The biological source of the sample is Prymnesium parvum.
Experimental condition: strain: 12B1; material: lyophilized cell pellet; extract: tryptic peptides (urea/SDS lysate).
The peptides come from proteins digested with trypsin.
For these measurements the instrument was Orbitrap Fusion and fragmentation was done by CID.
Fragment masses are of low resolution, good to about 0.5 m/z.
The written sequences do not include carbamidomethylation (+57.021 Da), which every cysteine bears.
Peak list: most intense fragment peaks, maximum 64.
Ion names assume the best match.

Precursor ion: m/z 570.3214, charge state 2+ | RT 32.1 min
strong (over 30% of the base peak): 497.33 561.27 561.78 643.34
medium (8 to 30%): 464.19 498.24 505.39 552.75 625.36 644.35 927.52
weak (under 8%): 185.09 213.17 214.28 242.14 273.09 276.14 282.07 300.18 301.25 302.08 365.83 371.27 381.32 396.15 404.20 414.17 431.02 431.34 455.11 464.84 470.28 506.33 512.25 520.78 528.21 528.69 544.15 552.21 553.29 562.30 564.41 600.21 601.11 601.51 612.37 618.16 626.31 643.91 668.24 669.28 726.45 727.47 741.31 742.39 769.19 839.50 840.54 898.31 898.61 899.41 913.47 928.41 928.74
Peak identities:
| m/z | ion |
|---|---|
| 185.09 | a2 |
| 213.17 | b2 |
| 381.32 | b4-H2O |
| 464.19 | y8++ |
| 497.33 | y4 |
| 498.24 | y4 isotope |
| 561.27 | parent-H2O++ |
| 612.37 | y5 |
| 625.36 | b6-H2O |
| 626.31 | b6-H2O isotope |
| 643.34 | b6 |
| 741.31 | y6 |
| 742.39 | y6 isotope |
| 927.52 | y8 |
| 928.41 | y8 isotope |
Peptide candidates:
1. VLSVEDPPKR: 99%
Modified residues: none | Chemical formula: C50H86N14O16 | Monoisotopic mass: 1138.6346 Da | Species: Prymnesium parvum | Neutral mass: 1138.628 Da